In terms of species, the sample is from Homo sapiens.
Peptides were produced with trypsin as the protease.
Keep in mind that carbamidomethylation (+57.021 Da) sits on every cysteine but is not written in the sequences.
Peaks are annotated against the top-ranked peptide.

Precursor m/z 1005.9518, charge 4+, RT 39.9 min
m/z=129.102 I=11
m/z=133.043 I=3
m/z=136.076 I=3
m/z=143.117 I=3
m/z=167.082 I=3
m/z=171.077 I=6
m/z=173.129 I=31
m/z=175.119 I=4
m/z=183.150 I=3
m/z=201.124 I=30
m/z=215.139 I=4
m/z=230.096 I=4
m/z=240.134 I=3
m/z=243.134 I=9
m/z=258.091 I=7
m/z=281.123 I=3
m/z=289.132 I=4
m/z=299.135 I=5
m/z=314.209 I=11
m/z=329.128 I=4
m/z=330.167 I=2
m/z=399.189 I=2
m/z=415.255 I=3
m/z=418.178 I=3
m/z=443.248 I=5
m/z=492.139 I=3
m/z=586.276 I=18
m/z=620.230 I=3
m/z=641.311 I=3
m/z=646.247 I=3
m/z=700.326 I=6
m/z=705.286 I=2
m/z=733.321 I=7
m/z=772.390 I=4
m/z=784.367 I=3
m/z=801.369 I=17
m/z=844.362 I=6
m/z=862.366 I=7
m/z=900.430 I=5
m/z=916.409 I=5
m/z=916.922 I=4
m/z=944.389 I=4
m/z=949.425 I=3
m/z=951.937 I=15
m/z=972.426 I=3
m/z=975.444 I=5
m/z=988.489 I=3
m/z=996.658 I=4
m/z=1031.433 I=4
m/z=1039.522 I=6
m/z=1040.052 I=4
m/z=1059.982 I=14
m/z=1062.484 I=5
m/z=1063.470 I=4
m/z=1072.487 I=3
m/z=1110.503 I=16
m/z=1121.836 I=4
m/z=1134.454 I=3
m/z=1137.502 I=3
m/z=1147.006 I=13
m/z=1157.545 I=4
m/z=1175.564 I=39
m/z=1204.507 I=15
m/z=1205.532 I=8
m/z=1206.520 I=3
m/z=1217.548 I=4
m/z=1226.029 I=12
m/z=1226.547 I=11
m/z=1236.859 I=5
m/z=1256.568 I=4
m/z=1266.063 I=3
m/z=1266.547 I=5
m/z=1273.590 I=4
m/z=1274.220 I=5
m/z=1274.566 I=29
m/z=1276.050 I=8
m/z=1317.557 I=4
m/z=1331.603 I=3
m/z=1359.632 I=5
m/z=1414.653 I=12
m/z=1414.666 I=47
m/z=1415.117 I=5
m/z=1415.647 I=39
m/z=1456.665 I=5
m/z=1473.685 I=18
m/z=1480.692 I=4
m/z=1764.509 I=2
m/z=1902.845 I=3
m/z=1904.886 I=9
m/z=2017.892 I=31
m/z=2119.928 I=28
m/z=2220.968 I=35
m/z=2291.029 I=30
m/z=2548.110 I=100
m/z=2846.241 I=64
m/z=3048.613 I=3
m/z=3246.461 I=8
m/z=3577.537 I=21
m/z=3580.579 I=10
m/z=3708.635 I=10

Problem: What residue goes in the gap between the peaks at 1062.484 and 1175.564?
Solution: A difference of 113.080 is observed; it matches leucine or isoleucine (L/I), residue mass 113.084.

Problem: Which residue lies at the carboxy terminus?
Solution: R, that is, arginine.

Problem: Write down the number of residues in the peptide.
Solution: It contains 36 residues.

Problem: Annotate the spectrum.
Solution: 133.043 imm. C(cam) | 173.129 a2 | 175.119 y1 | 201.124 b2 | 215.139 int. LE-28 | 230.096 int. PC-28 | 243.134 int. LE | 258.091 int. PC | 281.123 int. PSN-18 | 289.132 int. CK | 299.135 int. PSN | 314.209 b3 | 329.128 int. PCA | 330.167 int. LES | 415.255 a4 | 418.178 int. CEK | 443.248 b4 | 492.139 int. SEDC | 586.276 y5 | 641.311 b6-18 | 646.247 int. PCATTN(deam) | 700.326 y6 | 801.369 y7 | 900.430 y8 | 916.409 y16^2 | 949.425 y26^3 | 951.937 b17^2 | 1059.982 b19^2 | 1062.484 b9 | 1110.503 y20^2 | 1137.502 y21-17^2 | 1157.545 b10-18 | 1175.564 b10 | 1204.507 y11 | 1226.029 y22^2 | 1266.063 y23-17^2 | 1274.220 y34^3 | 1274.566 y23^2 | 1331.603 y24^2 | 1359.632 b12 | 1414.653 y13 | 1415.117 y26-17^2 | 1456.665 b13-17 | 1473.685 b13 | 1902.845 b17 | 2017.892 y18 | 2291.029 y21 | 2548.110 y23 | 2846.241 y26

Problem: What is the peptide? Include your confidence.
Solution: {"SLLESEDCKLPSNPCATTN(deam)ACEKPIGSCVTNPCGPR": 0.98}